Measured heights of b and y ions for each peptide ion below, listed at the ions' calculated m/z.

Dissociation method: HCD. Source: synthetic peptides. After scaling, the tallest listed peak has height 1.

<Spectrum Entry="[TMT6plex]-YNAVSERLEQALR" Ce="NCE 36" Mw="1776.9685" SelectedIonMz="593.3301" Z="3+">
<mz_values>175.119 443.267 487.299 507.276 507.788 525.282 578.314 616.341 646.346 677.382 693.378 710.375 729.425 745.894 764.414 802.436</mz_values>
<intensity_values>0.88 0.51 0.42 0.26 0.19 0.28 0.86 0.40 0.51 0.21 0.28 0.60 0.28 1.00 0.19 0.51</intensity_values>
<ann>"y1" "y7^2" "y4" "b2" "y8^2" "b7^2" "b3" "y5" "b9^2" "b4" "y12^2" "b10^2" "y6" "b11^2" "b5" "b12^2"</ann>
</Spectrum>

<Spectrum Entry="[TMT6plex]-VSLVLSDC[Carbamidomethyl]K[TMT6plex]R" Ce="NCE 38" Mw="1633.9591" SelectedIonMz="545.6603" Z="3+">
<mz_values>175.119 266.692 329.239 346.707 404.221 416.271 504.279 529.355 553.813 610.355 628.423 653.871 692.407 730.931 807.434 828.539 894.466 943.566 1007.551</mz_values>
<intensity_values>0.22 0.03 0.15 1.00 0.04 0.11 0.07 0.30 0.05 0.08 0.33 0.32 0.03 0.12 0.03 0.03 0.04 0.15 0.05</intensity_values>
<ann>"y1" "y2^2" "b1" "y3^2" "y4^2" "b2" "y6^2" "b3" "y7^2" "y8^2" "b4" "y9^2" "y3" "b9^2" "y4" "b6" "y5" "b7" "y6"</ann>
</Spectrum>

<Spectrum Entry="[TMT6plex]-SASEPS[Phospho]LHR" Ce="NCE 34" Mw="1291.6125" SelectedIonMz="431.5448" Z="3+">
<mz_values>156.593 175.119 213.135 312.178 317.202 345.160 388.239 425.262 475.271 604.314</mz_values>
<intensity_values>0.04 0.49 0.03 0.23 0.19 0.03 0.67 0.07 1.00 0.69</intensity_values>
<ann>"y2^2" "y1" "y3^2" "y2" "b1" "y5^2" "b2" "y3" "b3" "b4"</ann>
</Spectrum>

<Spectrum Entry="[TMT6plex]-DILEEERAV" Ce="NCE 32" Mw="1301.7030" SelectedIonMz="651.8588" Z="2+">
<mz_values>118.086 189.123 345.197 458.281 474.267 557.801 571.365 593.319 603.310 700.408 732.352 829.450 845.436 958.493</mz_values>
<intensity_values>0.04 0.15 0.45 0.33 1.00 0.94 0.34 0.20 0.29 0.55 0.10 0.61 0.18 0.43</intensity_values>
<ann>"y1" "y2" "b1" "b2" "y4" "b7^2" "b3" "b8^2" "y5" "b4" "y6" "b5" "y7" "b6"</ann>
</Spectrum>

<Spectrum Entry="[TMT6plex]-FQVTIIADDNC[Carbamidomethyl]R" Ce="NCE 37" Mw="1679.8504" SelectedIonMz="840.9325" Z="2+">
<mz_values>175.119 335.150 377.239 449.193 505.297 564.219 604.366 679.246 705.413 750.284 818.497 863.368 931.581 976.452 1002.619 1077.499 1117.646 1176.568 1232.672 1304.626 1346.715</mz_values>
<intensity_values>0.35 0.10 0.50 1.00 0.73 0.73 0.35 0.09 0.56 0.15 0.41 0.14 0.18 0.13 0.06 0.28 0.10 0.18 0.09 0.16 0.02</intensity_values>
<ann>"y1" "y2" "b1" "y3" "b2" "y4" "b3" "y5" "b4" "y6" "b5" "y7" "b6" "y8" "b7" "y9" "b8" "y10" "b9" "y11" "b10"</ann>
</Spectrum>

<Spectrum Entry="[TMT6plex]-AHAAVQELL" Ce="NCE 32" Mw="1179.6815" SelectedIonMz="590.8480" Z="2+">
<mz_values>132.102 245.186 290.674 301.207 340.208 404.237 438.266 468.759 502.287 509.303 525.301 580.340 679.409 807.467 936.510</mz_values>
<intensity_values>0.04 0.08 0.24 0.02 0.16 0.58 0.06 1.00 0.02 0.09 0.08 0.27 0.33 0.09 0.10</intensity_values>
<ann>"y1" "y2" "b4^2" "b1" "b5^2" "b6^2" "b2" "b7^2" "y4" "b3" "b8^2" "b4" "b5" "b6" "b7"</ann>
</Spectrum>

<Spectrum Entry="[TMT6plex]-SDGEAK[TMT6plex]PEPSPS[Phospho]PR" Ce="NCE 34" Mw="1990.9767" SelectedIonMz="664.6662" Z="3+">
<mz_values>175.119 272.172 317.202 432.229 523.798 536.223 572.324 618.293 636.845 685.372 728.888 777.414 780.885 860.913 946.403 1046.588</mz_values>
<intensity_values>0.10 1.00 0.03 0.16 0.36 0.03 0.01 0.08 0.73 0.03 0.30 0.02 0.03 0.05 0.03 0.02</intensity_values>
<ann>"y1" "y2" "b1" "b2" "b6^2" "y4" "b7^2" "b4" "b8^2" "b9^2" "b10^2" "b11^2" "y12^2" "b12^2" "y8" "b6"</ann>
</Spectrum>

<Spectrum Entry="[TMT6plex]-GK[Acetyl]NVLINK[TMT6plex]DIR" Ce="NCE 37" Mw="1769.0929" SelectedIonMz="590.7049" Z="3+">
<mz_values>175.119 286.174 287.192 288.203 335.708 457.297 571.340 670.409 684.442 741.956 742.462 783.493 798.498 874.531 896.577 987.615 1100.699</mz_values>
<intensity_values>0.16 0.03 0.02 1.00 0.03 0.03 0.08 0.07 0.03 0.64 0.43 0.05 0.04 0.01 0.02 0.01 0.01</intensity_values>
<ann>"y1" "b3^2" "b1" "y2" "b4^2" "b2" "b3" "b4" "b8^2" "b9^2" "y10^2" "b5" "b10^2" "y5" "b6" "y6" "y7"</ann>
</Spectrum>

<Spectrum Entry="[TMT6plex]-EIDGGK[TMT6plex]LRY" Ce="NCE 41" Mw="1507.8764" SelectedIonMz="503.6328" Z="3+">
<mz_values>182.081 338.182 359.213 433.276 451.266 461.787 472.297 519.301 529.816 575.843 586.358 587.324 644.345 701.367 922.567 1037.594</mz_values>
<intensity_values>0.12 0.05 0.52 0.02 0.07 0.76 0.46 0.05 0.57 0.12 0.25 1.00 0.07 0.07 0.05 0.09</intensity_values>
<ann>"y1" "y2" "b1" "y5^2" "y3" "y6^2" "b2" "y7^2" "b6^2" "y8^2" "b7^2" "b3" "b4" "b5" "y6" "y7"</ann>
</Spectrum>